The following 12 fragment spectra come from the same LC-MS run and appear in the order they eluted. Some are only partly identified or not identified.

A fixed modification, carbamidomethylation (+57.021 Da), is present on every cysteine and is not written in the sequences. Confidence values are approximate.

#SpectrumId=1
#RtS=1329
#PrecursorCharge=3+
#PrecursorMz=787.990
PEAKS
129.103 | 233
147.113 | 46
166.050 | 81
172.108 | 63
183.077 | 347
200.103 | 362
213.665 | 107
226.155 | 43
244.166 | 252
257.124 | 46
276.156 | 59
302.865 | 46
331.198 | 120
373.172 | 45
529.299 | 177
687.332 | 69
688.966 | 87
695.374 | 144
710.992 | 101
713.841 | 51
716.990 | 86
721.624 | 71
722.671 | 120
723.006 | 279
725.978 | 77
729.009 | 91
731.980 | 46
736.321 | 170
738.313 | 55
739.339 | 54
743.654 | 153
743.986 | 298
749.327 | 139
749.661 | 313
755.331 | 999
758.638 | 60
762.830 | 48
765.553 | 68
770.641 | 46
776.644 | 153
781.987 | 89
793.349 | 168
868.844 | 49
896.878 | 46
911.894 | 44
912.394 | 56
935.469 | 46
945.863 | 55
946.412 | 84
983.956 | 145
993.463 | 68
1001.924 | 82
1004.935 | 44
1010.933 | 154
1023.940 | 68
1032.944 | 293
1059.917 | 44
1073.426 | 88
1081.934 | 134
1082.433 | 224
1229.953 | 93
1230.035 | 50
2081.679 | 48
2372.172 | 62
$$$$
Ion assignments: 129.103 y1-H2O+ | 147.113 y1+ | 172.108 a2+ | 183.077 b2-NH3+ | 200.103 b2+ | 226.155 y2-H2O+ | 244.166 y2+ | 257.124 b3+ | 331.198 y3+ | 529.299 y5+ | 695.374 y7-H3PO4+ | 713.841 y13-H3PO4++ | 721.624 y19+++ | 736.321 b14-H3PO4++ | 755.331 precursor-H3PO4+++ | 762.830 y13++ | 781.987 precursor-H2O+++ | 793.349 y7+ | 911.894 y16-H3PO4++ | 912.394 y16-H3PO4++ isotope | 1032.944 y19-H3PO4++ | 1073.426 y19-NH3++ | 1081.934 y19++ | 1082.433 y19++ isotope
Sequence: AQGGQTQS[Phospho]PTKSHT[Phospho]PS[Phospho]PTSPK
Est. probability: 35%
Alternatives: AQGGQTQS[Phospho]PTKS[Phospho]HTPS[Phospho]PTSPK, 30%; AQGGQTQS[Phospho]PT[Phospho]KSHTPS[Phospho]PTSPK, 10%
The fragments leave the site open.
Precursor neutral mass: 2360.948 Da

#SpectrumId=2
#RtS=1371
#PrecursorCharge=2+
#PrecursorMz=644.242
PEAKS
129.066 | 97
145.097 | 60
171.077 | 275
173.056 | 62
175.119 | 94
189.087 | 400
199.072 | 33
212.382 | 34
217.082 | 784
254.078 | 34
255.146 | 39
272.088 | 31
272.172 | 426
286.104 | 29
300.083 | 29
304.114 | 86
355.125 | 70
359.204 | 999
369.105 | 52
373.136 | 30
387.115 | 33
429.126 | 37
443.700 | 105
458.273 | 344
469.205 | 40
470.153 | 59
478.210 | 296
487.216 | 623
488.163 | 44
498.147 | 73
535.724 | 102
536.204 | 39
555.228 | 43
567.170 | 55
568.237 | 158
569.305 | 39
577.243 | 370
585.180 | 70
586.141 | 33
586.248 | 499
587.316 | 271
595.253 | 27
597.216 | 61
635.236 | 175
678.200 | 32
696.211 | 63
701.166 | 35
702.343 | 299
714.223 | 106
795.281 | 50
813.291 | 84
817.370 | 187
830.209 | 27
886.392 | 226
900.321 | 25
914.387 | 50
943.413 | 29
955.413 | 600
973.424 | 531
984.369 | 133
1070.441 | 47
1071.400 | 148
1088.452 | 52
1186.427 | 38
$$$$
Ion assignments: 175.119 y1+ | 189.087 a2+ | 199.072 b2-H2O+ | 217.082 b2+ | 255.146 y2-NH3+ | 272.172 y2+ | 286.104 b3-H2O+ | 304.114 b3+ | 359.204 y3+ | 373.136 b4-H3PO4+ | 443.700 y8-H3PO4++ | 458.273 y4+ | 487.216 y9-H3PO4++ | 488.163 b5-H3PO4+ | 536.204 y9++ | 569.305 y5-H2O+ | 586.141 b5+ | 587.316 y5+ | 595.253 precursor-H3PO4++ | 635.236 precursor-H2O++ | 701.166 b6+ | 702.343 y6+ | 817.370 y7+ | 830.209 b7+ | 886.392 y8-H3PO4+ | 973.424 y9-H3PO4+ | 984.369 y8+ | 1071.400 y9+ | 1088.452 y10-H3PO4+ | 1186.427 y10+
Sequence: TDSS[Phospho]DDEVSPR
Est. probability: 99%
Chemical formula: C46H75N14O27P | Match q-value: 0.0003 | Source protein: S-adenosylhomocysteine hydrolase-like protein 1 (AHCYL1, O43865) | Residues: 82-92 | Precursor neutral mass: 1286.469 Da | Peptide ends: one end was not made by the enzyme

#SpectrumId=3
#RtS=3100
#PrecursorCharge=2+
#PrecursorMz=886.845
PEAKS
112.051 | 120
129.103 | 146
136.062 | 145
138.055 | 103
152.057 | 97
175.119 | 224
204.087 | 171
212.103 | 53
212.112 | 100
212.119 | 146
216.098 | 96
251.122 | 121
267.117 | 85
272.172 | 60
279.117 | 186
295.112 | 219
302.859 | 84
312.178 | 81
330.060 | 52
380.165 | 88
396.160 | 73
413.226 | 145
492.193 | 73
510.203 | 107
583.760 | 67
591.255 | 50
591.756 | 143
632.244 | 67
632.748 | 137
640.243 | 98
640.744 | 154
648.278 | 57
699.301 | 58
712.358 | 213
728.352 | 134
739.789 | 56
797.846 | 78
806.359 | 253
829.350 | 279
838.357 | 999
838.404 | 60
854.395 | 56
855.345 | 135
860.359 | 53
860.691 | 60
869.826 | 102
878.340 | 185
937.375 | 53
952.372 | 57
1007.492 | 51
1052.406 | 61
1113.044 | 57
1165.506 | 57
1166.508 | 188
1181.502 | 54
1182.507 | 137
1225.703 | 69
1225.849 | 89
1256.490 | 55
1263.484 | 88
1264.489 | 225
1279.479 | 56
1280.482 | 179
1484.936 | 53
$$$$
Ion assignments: 175.119 y1+ | 251.122 a2+ | 279.117 b2+ | 312.178 y2+ | 380.165 b3+ | 413.226 y3+ | 591.255 b5+ | 640.243 y11++ | 648.278 y12-H3PO4++ | 728.352 y6+ | 854.395 y8-H3PO4+ | 878.340 b8+ | 952.372 y8+ | 1181.502 y11-H3PO4+ | 1279.479 y11+
Sequence: MFTNPDN[Deamidated]GS[Phospho]PAM[Oxidation]THR
Est. probability: 75%
Precursor neutral mass: 1771.675 Da

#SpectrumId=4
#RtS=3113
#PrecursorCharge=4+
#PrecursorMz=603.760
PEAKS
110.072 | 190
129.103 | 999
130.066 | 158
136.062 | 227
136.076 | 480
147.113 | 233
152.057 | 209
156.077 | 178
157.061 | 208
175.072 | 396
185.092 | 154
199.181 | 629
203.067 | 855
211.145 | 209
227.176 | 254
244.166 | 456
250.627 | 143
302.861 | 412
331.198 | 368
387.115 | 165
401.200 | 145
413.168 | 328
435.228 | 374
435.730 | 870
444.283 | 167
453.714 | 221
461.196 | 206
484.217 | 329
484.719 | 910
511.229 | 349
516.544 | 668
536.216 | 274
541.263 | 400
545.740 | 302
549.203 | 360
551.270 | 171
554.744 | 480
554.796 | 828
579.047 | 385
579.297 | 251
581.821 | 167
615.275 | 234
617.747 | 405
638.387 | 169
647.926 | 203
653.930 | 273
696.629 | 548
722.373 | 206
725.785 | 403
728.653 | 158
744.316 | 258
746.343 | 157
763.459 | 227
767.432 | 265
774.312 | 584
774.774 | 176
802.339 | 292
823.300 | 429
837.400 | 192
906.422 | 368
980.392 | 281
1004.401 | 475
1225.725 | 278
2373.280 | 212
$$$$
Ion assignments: 110.072 immonium H | 136.076 immonium Y | 156.077 y1+ | 199.181 a2+ | 227.176 b2+ | 250.627 y4++ | 413.168 internal PGEE | 536.216 y9-H3PO4++ | 549.203 y13+++ | 615.275 y5+ | 617.747 y10-H3PO4++ | 638.387 b6+ | 725.785 y12-H3PO4++ | 744.316 y6+ | 767.432 b7+ | 774.312 y13-H3PO4++ | 774.774 y12++ | 823.300 y13++ | 980.392 y17-H3PO4++
Sequence: LLKPGEEPSEYT[Phospho]DEEDTKDH
Est. probability: 99%
Chemical formula: C99H151N24O44P | Source protein: Membrane-associated progesterone receptor component 2 (PGRMC2, O15173) | Residues: 200-219 | Precursor neutral mass: 2411.011 Da | Peptide ends: one end was not made by the enzyme

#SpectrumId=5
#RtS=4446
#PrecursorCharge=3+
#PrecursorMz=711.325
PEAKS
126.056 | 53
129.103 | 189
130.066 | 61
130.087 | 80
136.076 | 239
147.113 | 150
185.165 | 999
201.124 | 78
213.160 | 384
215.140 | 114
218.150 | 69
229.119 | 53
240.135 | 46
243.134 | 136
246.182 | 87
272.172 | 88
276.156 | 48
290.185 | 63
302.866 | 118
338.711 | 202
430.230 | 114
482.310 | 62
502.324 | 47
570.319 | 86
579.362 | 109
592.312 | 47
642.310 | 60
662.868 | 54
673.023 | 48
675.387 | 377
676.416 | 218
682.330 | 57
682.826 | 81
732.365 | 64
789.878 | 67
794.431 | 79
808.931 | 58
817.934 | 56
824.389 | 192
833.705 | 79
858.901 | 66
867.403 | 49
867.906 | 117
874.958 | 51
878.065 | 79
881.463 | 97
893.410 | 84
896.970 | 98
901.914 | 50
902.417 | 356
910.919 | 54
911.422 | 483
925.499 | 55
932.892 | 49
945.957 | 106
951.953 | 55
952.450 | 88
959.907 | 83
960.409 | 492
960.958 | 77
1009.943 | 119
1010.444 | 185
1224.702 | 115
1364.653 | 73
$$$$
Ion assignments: 129.103 y1-H2O+ | 130.087 y1-NH3+ | 136.076 immonium Y | 147.113 y1+ | 185.165 a2+ | 213.160 b2+ | 215.140 y4-NH3++ | 246.182 y2+ | 430.230 internal TQSL | 682.330 y12++ | 682.826 y12++ isotope | 867.403 y16-H3PO4++ | 867.906 y16-H3PO4++ isotope | 910.919 y17-H3PO4++ | 911.422 y17-H3PO4++ isotope | 925.499 y8+ | 959.907 y17++ | 960.409 y17++ isotope
Sequence: IVSS[Phospho]SDVGHDEYSTQSLVK isolated at M+1
Est. probability: 30%
Alternatives: IVSSS[Phospho]DVGHDEYSTQSLVK isolated at M+1, 30%
The fragments leave the site open.
Precursor neutral mass: 2130.953 Da (M+1 peak)

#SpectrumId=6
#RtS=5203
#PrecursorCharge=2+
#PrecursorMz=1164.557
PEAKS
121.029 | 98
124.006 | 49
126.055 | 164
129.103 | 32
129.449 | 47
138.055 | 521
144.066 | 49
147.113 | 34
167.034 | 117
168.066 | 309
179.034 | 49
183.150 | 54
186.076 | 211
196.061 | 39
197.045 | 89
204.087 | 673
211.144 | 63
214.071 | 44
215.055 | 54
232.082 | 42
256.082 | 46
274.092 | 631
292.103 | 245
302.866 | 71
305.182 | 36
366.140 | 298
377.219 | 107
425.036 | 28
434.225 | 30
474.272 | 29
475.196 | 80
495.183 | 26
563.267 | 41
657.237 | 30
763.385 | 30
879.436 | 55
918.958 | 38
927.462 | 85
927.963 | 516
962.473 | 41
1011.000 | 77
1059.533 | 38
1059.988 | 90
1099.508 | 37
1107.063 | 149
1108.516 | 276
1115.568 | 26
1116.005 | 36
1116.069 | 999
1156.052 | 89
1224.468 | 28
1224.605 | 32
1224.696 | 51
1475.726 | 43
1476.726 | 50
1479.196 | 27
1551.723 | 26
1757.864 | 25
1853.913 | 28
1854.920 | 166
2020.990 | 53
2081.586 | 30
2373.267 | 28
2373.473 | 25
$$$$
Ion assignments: 129.103 y1-H2O+ | 147.113 y1+ | 183.150 a2+ | 211.144 b2+ | 305.182 y3+ | 377.219 b4-H3PO4+ | 434.225 y4+ | 474.272 b5-H3PO4+ | 475.196 b4+ | 563.267 y5+ | 763.385 y7+ | 927.462 y18++ | 1099.508 y21-NH3++ | 1108.516 b11+ | 1115.568 precursor-H3PO4++ | 1156.052 precursor-NH3++ | 1475.726 y14+ | 1476.726 y14+ isotope | 1853.913 y18+
Sequence: LPPS[Phospho]PPPSPASEQTVTVEEASK
Est. probability: 90%
Chemical formula: C98H159N24O39P | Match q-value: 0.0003 | Source protein: Isoform 3 of Microtubule-associated protein 2 (MAP2, P11137-3) | Residues: 133-154 | Precursor neutral mass: 2327.099 Da | Peptide ends: one end was not made by the enzyme

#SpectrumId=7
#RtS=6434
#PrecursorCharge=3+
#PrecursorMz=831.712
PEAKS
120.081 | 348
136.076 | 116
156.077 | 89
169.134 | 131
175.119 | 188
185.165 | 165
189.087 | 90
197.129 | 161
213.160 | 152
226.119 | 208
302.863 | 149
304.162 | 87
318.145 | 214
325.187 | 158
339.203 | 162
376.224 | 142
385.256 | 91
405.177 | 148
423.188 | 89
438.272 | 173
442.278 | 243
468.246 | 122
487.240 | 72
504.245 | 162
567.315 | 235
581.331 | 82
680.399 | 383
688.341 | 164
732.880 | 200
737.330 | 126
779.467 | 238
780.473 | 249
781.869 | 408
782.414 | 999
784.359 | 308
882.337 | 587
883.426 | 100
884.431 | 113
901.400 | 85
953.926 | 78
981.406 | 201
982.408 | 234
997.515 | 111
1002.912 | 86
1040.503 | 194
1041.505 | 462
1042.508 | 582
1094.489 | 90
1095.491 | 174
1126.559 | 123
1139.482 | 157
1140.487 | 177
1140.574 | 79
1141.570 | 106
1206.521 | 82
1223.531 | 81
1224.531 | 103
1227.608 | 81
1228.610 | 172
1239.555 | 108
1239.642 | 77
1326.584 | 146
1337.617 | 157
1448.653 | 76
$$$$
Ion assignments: 120.081 immonium F | 136.076 immonium Y | 156.077 y1+ | 185.165 a2+ | 213.160 b2+ | 376.224 b3+ | 901.400 y7+ | 953.926 y17-H3PO4++ | 1002.912 y17++
Sequence: VLYLSAFTSKDEGT[Phospho]YTCALHH
Est. probability: 25%
Alternatives: VLYLSAFTS[Phospho]KDEGTYTCALHH, 15%; VLYLS[Phospho]AFTSKDEGTYTCALHH, 10%; VLYLSAFT[Phospho]SKDEGTYTCALHH, 5%
The fragments leave the site open.
Precursor neutral mass: 2492.114 Da

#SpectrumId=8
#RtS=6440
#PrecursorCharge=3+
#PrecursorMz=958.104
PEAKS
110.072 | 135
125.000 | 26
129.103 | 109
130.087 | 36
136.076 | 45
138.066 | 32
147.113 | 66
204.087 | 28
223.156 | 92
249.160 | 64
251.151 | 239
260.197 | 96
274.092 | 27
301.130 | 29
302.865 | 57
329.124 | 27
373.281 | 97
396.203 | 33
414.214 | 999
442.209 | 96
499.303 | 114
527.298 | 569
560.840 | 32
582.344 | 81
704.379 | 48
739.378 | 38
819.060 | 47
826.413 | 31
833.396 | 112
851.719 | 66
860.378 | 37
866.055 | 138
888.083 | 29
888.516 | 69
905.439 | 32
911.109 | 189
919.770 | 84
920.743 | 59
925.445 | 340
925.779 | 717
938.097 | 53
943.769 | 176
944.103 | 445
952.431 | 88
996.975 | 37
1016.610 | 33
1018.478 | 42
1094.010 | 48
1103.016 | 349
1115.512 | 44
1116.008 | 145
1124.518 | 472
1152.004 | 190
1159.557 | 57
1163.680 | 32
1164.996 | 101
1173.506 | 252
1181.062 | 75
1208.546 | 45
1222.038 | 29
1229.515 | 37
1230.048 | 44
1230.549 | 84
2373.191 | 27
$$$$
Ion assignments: 110.072 immonium H | 129.103 y1-H2O+ | 130.087 y1-NH3+ | 136.076 immonium Y | 147.113 y1+ | 223.156 internal HL-CO | 249.160 a2+ | 251.151 internal HL | 260.197 y2+ | 301.130 internal YH | 373.281 y3+ | 396.203 b3-H2O+ | 414.214 b3+ | 499.303 a4+ | 527.298 b4+ | 582.344 y9++ | 704.379 y11++ | 739.378 b6+ | 826.413 y13++ | 866.055 y21+++ | 888.516 y7+ | 925.445 precursor-H3PO4+++ | 925.779 precursor-H3PO4+++ isotope | 952.431 precursor-NH3+++ | 1016.610 y8+ | 1018.478 y17-H3PO4++ | 1124.518 y19-H3PO4++ | 1163.680 y9+ | 1164.996 y19-NH3++ | 1173.506 y19++ | 1181.062 y20-H3PO4++ | 1230.048 y20++ | 1230.549 y20++ isotope
Sequence: IYHLPDAES[Phospho]DEDEDFKEQ[Deamidated]TRLLK
Est. probability: 90%
Chemical formula: C122H187N30O48P | Source protein: Septin-2 (SEPTIN2, Q15019) | Residues: 210-232 | Precursor neutral mass: 2871.290 Da

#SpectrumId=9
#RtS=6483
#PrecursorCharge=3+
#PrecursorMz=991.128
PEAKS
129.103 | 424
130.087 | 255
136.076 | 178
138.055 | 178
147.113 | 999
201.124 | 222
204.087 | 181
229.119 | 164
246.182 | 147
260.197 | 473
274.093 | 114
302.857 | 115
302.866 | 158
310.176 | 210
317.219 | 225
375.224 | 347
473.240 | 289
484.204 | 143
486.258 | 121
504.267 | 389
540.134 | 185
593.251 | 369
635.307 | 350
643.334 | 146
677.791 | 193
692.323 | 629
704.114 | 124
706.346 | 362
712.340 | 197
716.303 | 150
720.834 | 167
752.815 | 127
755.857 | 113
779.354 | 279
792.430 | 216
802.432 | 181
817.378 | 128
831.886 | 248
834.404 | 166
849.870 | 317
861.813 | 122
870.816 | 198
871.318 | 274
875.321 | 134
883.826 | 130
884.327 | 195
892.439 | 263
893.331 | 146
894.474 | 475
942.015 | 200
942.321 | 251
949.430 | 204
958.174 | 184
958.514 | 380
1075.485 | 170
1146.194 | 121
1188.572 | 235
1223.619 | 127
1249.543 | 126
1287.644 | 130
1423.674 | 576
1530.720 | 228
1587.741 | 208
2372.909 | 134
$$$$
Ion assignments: 129.103 y1-H2O+ | 130.087 y1-NH3+ | 136.076 immonium Y | 147.113 y1+ | 310.176 y2+ | 473.240 y3+ | 643.334 y11-H3PO4++ | 692.323 y11++ | 716.303 b7+ | 720.834 y12++ | 894.474 y7+ | 1075.485 b10+ | 1188.572 b11+ | 1287.644 b12+ | 1530.720 b14+ | 1587.741 b15+
Sequence: VSGDYGHPVYIVQDGPPQS[Phospho]PPNIYYK isolated at M+1
Est. probability: 90%
Chemical formula: C134H193N32O43P | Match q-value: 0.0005 | Source protein: Ephrin-B3 (EFNB3, Q15768) | Residues: 314-339 | Precursor neutral mass: 2970.362 Da (M+1 peak)

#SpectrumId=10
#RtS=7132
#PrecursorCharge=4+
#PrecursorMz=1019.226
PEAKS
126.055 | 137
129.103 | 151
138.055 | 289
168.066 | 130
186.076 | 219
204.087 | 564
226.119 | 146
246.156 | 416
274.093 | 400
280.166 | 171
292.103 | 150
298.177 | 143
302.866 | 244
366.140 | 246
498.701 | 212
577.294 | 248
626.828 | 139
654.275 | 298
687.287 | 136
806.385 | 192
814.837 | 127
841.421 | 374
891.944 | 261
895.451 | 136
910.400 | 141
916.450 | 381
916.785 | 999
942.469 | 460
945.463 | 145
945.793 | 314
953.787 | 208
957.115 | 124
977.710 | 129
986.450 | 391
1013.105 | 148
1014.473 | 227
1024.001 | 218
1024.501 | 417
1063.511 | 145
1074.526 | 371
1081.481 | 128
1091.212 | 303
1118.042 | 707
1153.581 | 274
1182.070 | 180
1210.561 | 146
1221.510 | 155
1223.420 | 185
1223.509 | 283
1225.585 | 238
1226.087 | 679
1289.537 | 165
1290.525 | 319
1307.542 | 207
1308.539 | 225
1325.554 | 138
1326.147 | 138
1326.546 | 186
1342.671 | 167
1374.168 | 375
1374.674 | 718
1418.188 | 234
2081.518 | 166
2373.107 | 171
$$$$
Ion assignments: 246.156 y2+ | 280.166 internal LSP-H2O | 298.177 internal LSP | 577.294 y10++ | 626.828 y11++ | 654.275 b12-H2O++ | 806.385 y7+ | 841.421 y16++ | 891.944 y17++ | 910.400 b17-H2O++ | 916.450 y26+++ | 916.785 y26+++ isotope | 942.469 y18++ | 945.463 y27+++ | 945.793 y27+++ isotope | 1014.473 precursor-NH3++++ | 1024.001 y19++ | 1024.501 y19++ isotope | 1074.526 y20++ | 1118.042 y21++ | 1153.581 y10+ | 1182.070 y22++ | 1225.585 y23++ | 1226.087 y23++ isotope | 1307.542 b12-H2O+ | 1308.539 b12-H2O+ isotope | 1325.554 b12+ | 1326.546 b12+ isotope | 1374.168 y26++ | 1374.674 y26++ isotope
Sequence: EPSGNHT[Phospho]PPQLSPSLSQSTYTTGGSLDVPHIIM[Oxidation]QGDAR isolated at M+2
Est. probability: 70%
Alternatives: EPS[Phospho]GNHTPPQLSPSLSQSTYTTGGSLDVPHIIM[Oxidation]QGDAR isolated at M+2, 10%
The fragments leave the site open.
Source protein: Ankyrin repeat and sterile alpha motif domain-containing protein 1B (ANKS1B, Q7Z6G8) | Residues: 963-1000 | Precursor neutral mass: 4072.875 Da (M+2 peak)

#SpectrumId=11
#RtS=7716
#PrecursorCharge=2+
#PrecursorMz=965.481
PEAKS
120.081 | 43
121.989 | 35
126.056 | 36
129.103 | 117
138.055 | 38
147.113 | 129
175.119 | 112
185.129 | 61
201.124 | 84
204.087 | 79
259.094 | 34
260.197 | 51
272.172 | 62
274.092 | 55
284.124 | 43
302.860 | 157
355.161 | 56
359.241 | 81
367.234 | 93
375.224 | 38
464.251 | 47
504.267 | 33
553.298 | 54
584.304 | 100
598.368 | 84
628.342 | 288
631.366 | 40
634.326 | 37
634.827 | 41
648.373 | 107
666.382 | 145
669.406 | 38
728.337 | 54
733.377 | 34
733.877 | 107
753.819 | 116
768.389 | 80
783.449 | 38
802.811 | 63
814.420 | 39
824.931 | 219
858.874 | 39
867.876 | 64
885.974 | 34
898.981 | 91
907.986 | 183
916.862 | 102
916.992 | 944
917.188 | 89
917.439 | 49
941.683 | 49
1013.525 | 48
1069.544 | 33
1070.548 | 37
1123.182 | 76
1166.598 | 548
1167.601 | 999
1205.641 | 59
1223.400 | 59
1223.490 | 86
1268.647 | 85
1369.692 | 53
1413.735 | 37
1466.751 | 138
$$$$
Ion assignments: 175.119 y1+ | 185.129 b2+ | 359.241 y3+ | 367.234 b4-H3PO4+ | 628.342 y6+ | 634.326 y12++ | 634.827 y12++ isotope | 666.382 b7-H3PO4+ | 733.377 y14++ | 814.420 y7+ | 1069.544 y10+ | 1070.548 y10+ isotope | 1166.598 y11+
Sequence: LAIS[Phospho]PTTPGPTWPGDALR
Est. probability: 98%
Chemical formula: C84H133N22O28P | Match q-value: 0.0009 | Source protein: Neurochondrin (NCDN, Q9UBB6) | Residues: 445-462 | Precursor neutral mass: 1928.947 Da | Peptide ends: one end was not made by the enzyme

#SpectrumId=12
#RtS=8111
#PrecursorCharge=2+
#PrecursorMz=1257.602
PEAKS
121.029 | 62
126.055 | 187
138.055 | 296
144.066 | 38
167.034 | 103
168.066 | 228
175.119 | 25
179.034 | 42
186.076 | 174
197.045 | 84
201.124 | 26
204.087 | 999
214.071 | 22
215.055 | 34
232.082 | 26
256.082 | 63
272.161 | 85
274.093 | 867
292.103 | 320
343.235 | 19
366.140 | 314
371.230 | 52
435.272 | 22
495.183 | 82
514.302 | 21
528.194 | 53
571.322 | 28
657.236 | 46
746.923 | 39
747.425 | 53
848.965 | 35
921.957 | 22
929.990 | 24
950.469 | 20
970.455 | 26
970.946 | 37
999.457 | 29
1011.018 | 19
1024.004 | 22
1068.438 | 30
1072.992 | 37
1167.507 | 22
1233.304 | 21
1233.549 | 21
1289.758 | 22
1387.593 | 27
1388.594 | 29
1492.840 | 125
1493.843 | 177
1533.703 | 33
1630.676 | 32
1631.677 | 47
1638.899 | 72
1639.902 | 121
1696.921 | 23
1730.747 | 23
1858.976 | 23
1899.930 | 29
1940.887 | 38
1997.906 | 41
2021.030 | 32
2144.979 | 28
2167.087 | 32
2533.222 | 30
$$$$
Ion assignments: 175.119 y1+ | 201.124 b2+ | 272.161 b3+ | 343.235 a4+ | 371.230 b4+ | 514.302 y4+ | 571.322 y5+ | 1068.438 y9+ | 1167.507 y10+ | 1387.593 y12+ | 1388.594 y12+ isotope | 1630.676 y14+ | 1631.677 y14+ isotope
Sequence: SIAVFGPIVNEGYVNTDS[Phospho]GPELR
Est. probability: 60%
Alternatives: SIAVFGPIVNEGYVNT[Phospho]DSGPELR, 30%
The fragments leave the site open.
Source protein: Synaptogyrin-3 (SYNGR3, O43761) | Residues: 36-58 | Precursor neutral mass: 2513.189 Da

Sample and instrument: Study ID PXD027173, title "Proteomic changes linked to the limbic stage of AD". Material from Homo sapiens was analysed. Recorded for this sample: material: brain tissue, entorhinal cortex; clinical group: Alzheimer's disease (Braak stage III-IV); extract: Fe(III)-IMAC phosphopeptide enrichment. The peptides result from digestion with trypsin. Fragmentation was carried out by HCD, with Q Exactive HF as the instrument.